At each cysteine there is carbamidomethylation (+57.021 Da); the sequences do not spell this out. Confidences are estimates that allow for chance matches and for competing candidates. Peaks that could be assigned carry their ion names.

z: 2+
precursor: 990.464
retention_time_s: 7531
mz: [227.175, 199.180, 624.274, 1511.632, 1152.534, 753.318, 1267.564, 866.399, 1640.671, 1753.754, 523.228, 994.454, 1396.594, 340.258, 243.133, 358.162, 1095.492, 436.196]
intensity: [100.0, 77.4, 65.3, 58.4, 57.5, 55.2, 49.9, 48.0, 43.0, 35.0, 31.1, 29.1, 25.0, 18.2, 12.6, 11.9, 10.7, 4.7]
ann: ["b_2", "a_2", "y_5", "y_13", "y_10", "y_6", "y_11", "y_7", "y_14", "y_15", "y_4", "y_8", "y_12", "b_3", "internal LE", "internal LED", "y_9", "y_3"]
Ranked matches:
1. LILEDEDGTQLETSCTR, 99%
Chemical formula: C80H134N22O34S; Calculated monoisotopic mass: 1978.9154 Da; Share of listed intensity explained: 100%; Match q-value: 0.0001; Protein: Topoisomerase II (PP_4476, Q88EI6); Protein positions: 7-23; Species: Pseudomonas putida; Neutral mass: 1978.913 Da

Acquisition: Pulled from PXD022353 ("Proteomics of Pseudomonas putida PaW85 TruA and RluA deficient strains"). Sample from Pseudomonas putida KT2440. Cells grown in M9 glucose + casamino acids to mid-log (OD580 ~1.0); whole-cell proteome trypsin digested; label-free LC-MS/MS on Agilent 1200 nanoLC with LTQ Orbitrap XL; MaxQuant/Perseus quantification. Conditions of this sample: strain: PaW85 (KT2440 isogenic); material: whole cells; genotype: truA deletion; medium: M9 glucose + casamino acids; time: mid-log phase. Digestion of the proteins employed trypsin. The instrument used was LTQ Orbitrap XL.